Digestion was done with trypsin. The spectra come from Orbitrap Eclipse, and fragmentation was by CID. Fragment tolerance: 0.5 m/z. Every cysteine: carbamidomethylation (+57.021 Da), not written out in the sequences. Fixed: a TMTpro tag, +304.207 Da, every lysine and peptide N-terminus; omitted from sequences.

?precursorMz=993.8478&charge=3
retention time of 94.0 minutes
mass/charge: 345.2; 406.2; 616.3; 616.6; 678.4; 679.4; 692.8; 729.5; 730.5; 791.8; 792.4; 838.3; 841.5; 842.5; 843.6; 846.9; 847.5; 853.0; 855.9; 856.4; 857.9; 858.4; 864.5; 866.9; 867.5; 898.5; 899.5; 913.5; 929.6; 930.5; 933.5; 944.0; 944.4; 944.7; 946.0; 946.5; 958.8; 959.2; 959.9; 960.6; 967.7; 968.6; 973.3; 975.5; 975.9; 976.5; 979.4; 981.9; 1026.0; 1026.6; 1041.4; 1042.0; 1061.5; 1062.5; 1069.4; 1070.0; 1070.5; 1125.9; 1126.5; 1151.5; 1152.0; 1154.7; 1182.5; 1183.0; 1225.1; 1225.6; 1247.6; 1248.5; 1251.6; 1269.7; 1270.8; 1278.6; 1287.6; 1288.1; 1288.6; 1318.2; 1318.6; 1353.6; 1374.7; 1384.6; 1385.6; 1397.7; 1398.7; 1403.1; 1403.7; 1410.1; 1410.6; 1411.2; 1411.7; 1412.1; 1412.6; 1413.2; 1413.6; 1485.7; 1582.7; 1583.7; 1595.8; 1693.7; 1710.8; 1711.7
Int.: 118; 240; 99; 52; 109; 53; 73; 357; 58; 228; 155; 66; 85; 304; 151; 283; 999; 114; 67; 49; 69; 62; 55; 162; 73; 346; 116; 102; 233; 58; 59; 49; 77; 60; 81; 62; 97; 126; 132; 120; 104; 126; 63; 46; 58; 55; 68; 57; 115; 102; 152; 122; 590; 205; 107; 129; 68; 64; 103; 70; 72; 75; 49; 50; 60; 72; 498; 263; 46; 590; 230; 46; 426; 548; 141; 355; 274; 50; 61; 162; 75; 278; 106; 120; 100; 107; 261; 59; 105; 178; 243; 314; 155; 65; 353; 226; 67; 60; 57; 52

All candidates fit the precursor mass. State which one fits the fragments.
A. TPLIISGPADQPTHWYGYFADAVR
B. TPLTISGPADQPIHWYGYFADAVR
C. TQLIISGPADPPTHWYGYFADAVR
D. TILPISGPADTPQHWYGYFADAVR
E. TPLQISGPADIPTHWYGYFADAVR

Answer: A
How many b and y ions does each candidate match? 37 for A, 23 for B, 27 for C, 31 for D and 29 for E.

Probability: 99%
Ions assigned: 345.2 [y3]; 678.4 [y6]; 841.5 [y7]; 898.5 [y8]; 1061.5 [y9]; 1247.6 [y10]; 1384.6 [y11]; 1485.7 [y12]; 1582.7 [y13]; 791.8 [y13(2+)]; 1710.8 [y14]; 855.9 [y14(2+)]; 913.5 [y15(2+)]; 1026.0 [y18(2+)]; 1069.4 [y19(2+)]; 1126.5 [y20(2+)]; 1182.5 [y21(2+)]; 1288.1 [y23(2+)]; 406.2 [b1]; 616.3 [b3]; 729.5 [b4]; 842.5 [b5]; 929.6 [b6]; 1154.7 [b9]; 1269.7 [b10]; 1397.7 [b11]; 1595.8 [b13]; 866.9 [b14(2+)]; 959.9 [b15(2+)]; 1041.4 [b16(2+)]; 1151.5 [b18(2+)]; 1225.6 [b19(2+)]; 1318.2 [b21(2+)]; 1353.6 [b22(2+)]; 1403.1 [b23(2+)]; 1693.7 [y14-NH3]; 846.9 [y14-H2O(2+)]; 1278.6 [y23-H2O(2+)]; 968.6 [b7-H2O]; 679.4 [y6 M+1]; 730.5 [b4 M+1]; 843.6 [b5 M+1]; 899.5 [y8 M+1]; 930.5 [b6 M+1]; 1062.5 [y9 M+1]; 1248.5 [y10 M+1]; 1270.8 [b10 M+1]; 1385.6 [y11 M+1]; 1398.7 [b11 M+1]; 1583.7 [y13 M+1]; 1711.7 [y14 M+1]